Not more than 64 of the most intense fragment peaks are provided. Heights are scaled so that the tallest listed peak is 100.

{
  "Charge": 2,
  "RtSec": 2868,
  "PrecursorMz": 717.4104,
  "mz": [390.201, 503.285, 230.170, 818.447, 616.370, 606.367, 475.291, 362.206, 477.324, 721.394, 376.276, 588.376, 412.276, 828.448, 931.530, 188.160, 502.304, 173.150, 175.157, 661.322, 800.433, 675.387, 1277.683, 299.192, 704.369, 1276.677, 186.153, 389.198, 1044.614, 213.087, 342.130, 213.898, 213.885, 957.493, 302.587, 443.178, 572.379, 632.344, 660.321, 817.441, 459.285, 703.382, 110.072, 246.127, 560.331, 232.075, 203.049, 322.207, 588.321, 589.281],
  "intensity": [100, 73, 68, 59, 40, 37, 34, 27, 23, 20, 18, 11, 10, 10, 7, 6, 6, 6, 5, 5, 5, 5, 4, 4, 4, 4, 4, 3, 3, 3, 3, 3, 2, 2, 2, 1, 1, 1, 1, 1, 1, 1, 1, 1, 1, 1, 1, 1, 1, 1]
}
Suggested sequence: (+229.16)-C(+57.02)IIPN(+0.98)ETK(+229.16)
P(correct): 50%
Alternative assignments: (+229.16)-C(+57.02)LIPN(+0.98)ETK(+229.16), 50%
The I/L forms fit the peaks equally well.
Observed mass: 1432.806 Da
Assignments (best match):
- b1, 390.201
- b2, 503.285
- whole tag, 230.170
- y5, 818.447
- b3, 616.370
- y3, 606.367
- a2, 475.291
- a1, 362.206
- y2, 477.324
- y4, 721.394
- y1, 376.276
- a3, 588.376
- b5, 828.448
- y6, 931.530
- y5-H2O, 800.433
- y4-NH3, 704.369
- y7, 1044.614
- internal PN(+0.98), 213.087
- internal PN(+0.98)E, 342.130
- b6, 957.493
- internal PN(+0.98)ET, 443.178
- y4-H2O, 703.382

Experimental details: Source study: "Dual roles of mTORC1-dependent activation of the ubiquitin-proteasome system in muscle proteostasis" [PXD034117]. Biological source: Mus musculus. Experimental condition: material: skeletal muscle. Peptides were generated by digestion with trypsin. Acquired on Q Exactive HF.